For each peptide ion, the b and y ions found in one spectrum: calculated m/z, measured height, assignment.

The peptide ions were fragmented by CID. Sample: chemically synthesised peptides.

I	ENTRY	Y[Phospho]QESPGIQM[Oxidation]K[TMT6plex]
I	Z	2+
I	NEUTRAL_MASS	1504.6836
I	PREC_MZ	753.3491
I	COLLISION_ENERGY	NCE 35
idx, mz, Height, annotation
1, 918.528, 100, y6
2, 459.768, 58, y6(2+)
3, 651.370, 41, y3
4, 1005.560, 30, y7
5, 372.096, 28, b2
6, 588.170, 28, b4
7, 376.276, 27, y1
8, 503.284, 24, y7(2+)
9, 523.311, 15, y2
10, 855.328, 14, b7
11, 501.138, 9, b3
12, 821.475, 9, y5
13, 567.805, 8, y8(2+)
14, 1130.422, 8, b9
15, 742.244, 7, b6
16, 1134.603, 7, y8
17, 631.834, 6, y9(2+)
18, 685.223, 5, b5
19, 983.387, 5, b8
20, 764.454, 3, y4
21, 411.241, 2, y5(2+)
22, 1262.661, 1, y9

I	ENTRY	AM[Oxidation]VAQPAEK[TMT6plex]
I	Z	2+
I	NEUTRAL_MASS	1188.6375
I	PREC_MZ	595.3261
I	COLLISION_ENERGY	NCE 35
idx, mz, Height, annotation
1, 673.408, 100, y4
2, 517.244, 62, b5
3, 801.467, 18, y5
4, 389.185, 16, b4
5, 318.148, 13, b3
6, 376.276, 10, y1
7, 872.504, 9, y6
8, 219.080, 6, b2
9, 486.290, 6, y7(2+)
10, 505.318, 4, y2
11, 814.376, 4, b8
12, 401.237, 3, y5(2+)
13, 971.572, 3, y7
14, 576.355, 2, y3
15, 614.297, 2, b6
16, 685.334, 2, b7
17, 436.756, 1, y6(2+)
18, 559.807, 1, y8(2+)

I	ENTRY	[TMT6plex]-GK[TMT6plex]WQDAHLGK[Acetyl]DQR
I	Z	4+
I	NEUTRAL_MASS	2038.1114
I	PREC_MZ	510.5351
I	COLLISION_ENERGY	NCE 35
idx, mz, Height, annotation
1, 579.654, 100, b11(3+)
2, 537.311, 58, b5(2+)
3, 483.759, 40, y8(2+)
4, 303.178, 23, y2
5, 572.829, 13, b6(2+)
6, 645.331, 13, y5
7, 427.908, 12, b7(3+)
8, 641.359, 10, b7(2+)
9, 758.416, 10, y6
10, 448.241, 3, y7(2+)
11, 465.897, 3, y11(3+)
12, 541.273, 3, y9(2+)
13, 209.606, 2, y3(2+)
14, 322.728, 2, b2(2+)
15, 379.711, 2, y6(2+)
16, 697.901, 2, b8(2+)
17, 588.310, 1, y4

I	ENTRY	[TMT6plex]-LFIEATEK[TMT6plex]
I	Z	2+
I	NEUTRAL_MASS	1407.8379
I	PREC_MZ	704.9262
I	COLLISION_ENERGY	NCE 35
idx, mz, Height, annotation
1, 677.403, 100, y4
2, 1066.598, 51, y7
3, 490.323, 45, b2
4, 806.446, 44, y5
5, 919.530, 36, y6
6, 732.449, 35, b4
7, 603.407, 34, b3
8, 343.254, 31, b1
9, 376.276, 26, y1
10, 606.366, 21, y3
11, 803.486, 17, b5
12, 1033.577, 14, b7
13, 505.318, 13, y2
14, 904.534, 8, b6

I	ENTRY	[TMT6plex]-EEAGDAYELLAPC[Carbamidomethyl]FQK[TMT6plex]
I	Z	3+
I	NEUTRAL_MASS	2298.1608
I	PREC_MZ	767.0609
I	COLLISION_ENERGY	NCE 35
idx, mz, Height, annotation
1, 908.486, 100, y5
2, 454.747, 34, y5(2+)
3, 979.523, 20, y6
4, 1391.689, 16, b11
5, 651.403, 12, y3
6, 1094.484, 12, b8
7, 490.265, 11, y6(2+)
8, 376.276, 7, y1
9, 749.402, 7, y10(2+)
10, 870.945, 7, y13(2+)
11, 504.334, 5, y2
12, 559.292, 5, b3
13, 1207.568, 5, b9
14, 802.378, 4, b6
15, 546.807, 3, y7(2+)
16, 731.341, 3, b5
17, 811.433, 3, y4
18, 1320.652, 3, b10
19, 603.349, 2, y8(2+)
20, 667.871, 2, y9(2+)
21, 965.441, 2, b7
22, 1092.607, 2, y7
23, 406.220, 1, y4(2+)
24, 970.985, 1, y15(2+)

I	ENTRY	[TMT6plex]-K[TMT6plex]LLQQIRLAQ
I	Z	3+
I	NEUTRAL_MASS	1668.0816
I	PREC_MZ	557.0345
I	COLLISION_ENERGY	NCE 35
idx, mz, Height, annotation
1, 541.838, 100, y9(2+)
2, 407.302, 96, b3(2+)
3, 350.760, 63, b2(2+)
4, 535.360, 59, b5(2+)
5, 471.331, 43, b4(2+)
6, 856.500, 43, y7
7, 762.013, 41, b9(2+)
8, 294.218, 39, b1(2+)
9, 591.902, 35, b6(2+)
10, 600.383, 27, y5
11, 728.441, 27, y6
12, 669.953, 18, b7(2+)
13, 969.584, 18, y8
14, 487.299, 12, y4
15, 1082.668, 12, y9
16, 726.495, 10, b8(2+)
17, 587.428, 8, b1
18, 813.596, 6, b3
19, 218.114, 4, y2
20, 700.512, 4, b2
21, 941.655, 4, b4

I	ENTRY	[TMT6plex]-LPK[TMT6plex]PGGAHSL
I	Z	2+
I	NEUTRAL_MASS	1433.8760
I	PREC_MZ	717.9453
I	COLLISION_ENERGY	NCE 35
idx, mz, Height, annotation
1, 1092.636, 100, y9
2, 608.882, 82, b8(2+)
3, 638.326, 59, y7
4, 652.398, 59, b9(2+)
5, 343.254, 45, b1
6, 797.565, 29, b3
7, 546.822, 28, y9(2+)
8, 1079.698, 10, b7
9, 540.352, 9, b7(2+)
10, 504.834, 5, b6(2+)
11, 541.273, 5, y6
12, 356.193, 4, y3
13, 1008.661, 3, b6
14, 476.323, 2, b5(2+)
15, 951.639, 2, b5
16, 995.584, 2, y8
17, 427.230, 1, y4
18, 484.251, 1, y5

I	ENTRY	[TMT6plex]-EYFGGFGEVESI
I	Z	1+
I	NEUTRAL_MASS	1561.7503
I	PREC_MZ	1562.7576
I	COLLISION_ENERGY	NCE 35
idx, mz, Height, annotation
1, 1116.520, 100, b8
2, 1344.631, 100, b10
3, 1215.588, 74, b9
4, 1431.663, 43, b11
5, 930.456, 35, b6
6, 783.387, 22, b5
7, 669.345, 21, b3
8, 987.477, 21, b7
9, 726.366, 16, b4
10, 522.276, 11, b2
11, 1204.552, 4, y11
12, 1041.489, 2, y10
13, 894.420, 1, y9

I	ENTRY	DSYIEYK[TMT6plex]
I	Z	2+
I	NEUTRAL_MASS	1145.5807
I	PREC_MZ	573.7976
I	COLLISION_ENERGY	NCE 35
idx, mz, Height, annotation
1, 668.382, 100, y3
2, 539.339, 84, y2
3, 376.276, 46, y1
4, 479.214, 42, b4
5, 608.256, 42, b5
6, 366.130, 30, b3
7, 781.466, 29, y4
8, 771.320, 25, b6
9, 472.768, 16, y5(2+)
10, 391.237, 2, y4(2+)
11, 516.284, 1, y6(2+)

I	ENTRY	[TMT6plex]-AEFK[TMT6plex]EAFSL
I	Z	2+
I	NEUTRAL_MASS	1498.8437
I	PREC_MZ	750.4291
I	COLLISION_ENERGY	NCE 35
idx, mz, Height, annotation
1, 641.366, 100, b7(2+)
2, 567.832, 72, b6(2+)
3, 532.313, 61, b5(2+)
4, 684.882, 59, b8(2+)
5, 1070.608, 15, y7
6, 430.250, 14, b2
7, 467.792, 12, b4(2+)
8, 1199.651, 10, y8
9, 923.540, 7, y6
10, 301.207, 5, b1
11, 577.318, 4, b3
12, 1134.656, 4, b6
13, 934.576, 3, b4
14, 1063.619, 3, b5
15, 1281.724, 1, b7

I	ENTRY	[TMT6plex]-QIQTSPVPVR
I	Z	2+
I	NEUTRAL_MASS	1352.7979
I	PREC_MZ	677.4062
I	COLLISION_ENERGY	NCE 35
idx, mz, Height, annotation
1, 983.572, 100, b7
2, 996.584, 82, y9
3, 358.229, 72, b1
4, 883.500, 64, y8
5, 599.371, 41, b3
6, 471.313, 37, b2
7, 787.451, 37, b5
8, 755.441, 35, y7
9, 654.393, 32, y6
10, 1179.693, 32, b9
11, 371.240, 28, y3
12, 567.361, 27, y5
13, 700.419, 20, b4
14, 884.504, 19, b6
15, 470.309, 5, y4
16, 1080.625, 2, b8
17, 284.184, 1, y5(2+)

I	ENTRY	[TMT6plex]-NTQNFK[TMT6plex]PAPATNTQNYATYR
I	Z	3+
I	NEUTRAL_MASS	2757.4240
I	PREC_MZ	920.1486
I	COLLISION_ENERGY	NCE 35
idx, mz, Height, annotation
1, 596.348, 100, b6(2+)
2, 680.393, 81, b8(2+)
3, 1567.750, 40, y14
4, 1399.660, 36, y12
5, 1302.607, 34, y11
6, 764.438, 19, b10(2+)
7, 1191.689, 16, b6
8, 834.431, 15, b5
9, 986.536, 15, b14(2+)
10, 814.962, 13, b11(2+)
11, 871.983, 13, b12(2+)
12, 963.008, 12, y15(2+)
13, 573.319, 11, b3
14, 700.334, 11, y12(2+)
15, 644.874, 10, b7(2+)
16, 1016.480, 9, y8
17, 1125.089, 9, b16(2+)
18, 1231.570, 9, y10
19, 1292.663, 9, b19(2+)
20, 687.362, 8, b4
21, 784.379, 8, y14(2+)
22, 1130.522, 8, y9
23, 1160.608, 8, b17(2+)
24, 1208.116, 8, y19(2+)
25, 344.213, 7, b1
26, 787.373, 7, y6
27, 1036.542, 7, y16(2+)
28, 1157.593, 7, y18(2+)
29, 510.267, 6, y4
30, 1093.563, 5, y17(2+)
31, 1359.779, 5, b8
32, 1470.697, 5, y13
33, 673.330, 4, y5
34, 445.261, 3, b2
35, 728.919, 3, b9(2+)
36, 1211.132, 3, b18(2+)
37, 439.230, 2, y3
38, 508.743, 2, y8(2+)
39, 1043.558, 2, b15(2+)
40, 651.807, 1, y11(2+)
41, 1742.959, 1, b12

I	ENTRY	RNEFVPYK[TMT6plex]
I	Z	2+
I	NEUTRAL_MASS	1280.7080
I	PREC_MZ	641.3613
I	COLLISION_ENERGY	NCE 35
idx, mz, Height, annotation
1, 376.276, 100, y1
2, 1125.614, 92, y7
3, 882.529, 80, y5
4, 636.392, 41, y3
5, 547.262, 40, b4
6, 400.194, 39, b3
7, 735.460, 36, y4
8, 906.447, 25, b7
9, 372.195, 21, b6(2+)
10, 539.339, 20, y2
11, 563.311, 15, y7(2+)
12, 271.151, 12, b2
13, 646.331, 12, b5
14, 1011.571, 12, y6
15, 441.768, 5, y5(2+)
16, 743.383, 5, b6
17, 506.289, 4, y6(2+)
18, 274.135, 3, b4(2+)
19, 453.727, 3, b7(2+)
20, 323.669, 2, b5(2+)
21, 368.234, 2, y4(2+)

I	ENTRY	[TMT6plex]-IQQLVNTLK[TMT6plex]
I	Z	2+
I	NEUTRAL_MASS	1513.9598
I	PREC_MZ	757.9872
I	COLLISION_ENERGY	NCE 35
idx, mz, Height, annotation
1, 704.450, 100, y4
2, 712.456, 93, b4
3, 803.519, 85, y5
4, 1172.720, 84, y8
5, 376.276, 81, y1
6, 811.524, 78, b5
7, 599.371, 67, b3
8, 343.254, 57, b1
9, 489.360, 50, y2
10, 916.603, 49, y6
11, 471.313, 48, b2
12, 925.567, 40, b6
13, 1044.661, 40, y7
14, 1139.699, 38, b8
15, 590.407, 36, y3
16, 1026.615, 32, b7
17, 522.834, 1, y7(2+)
18, 586.864, 1, y8(2+)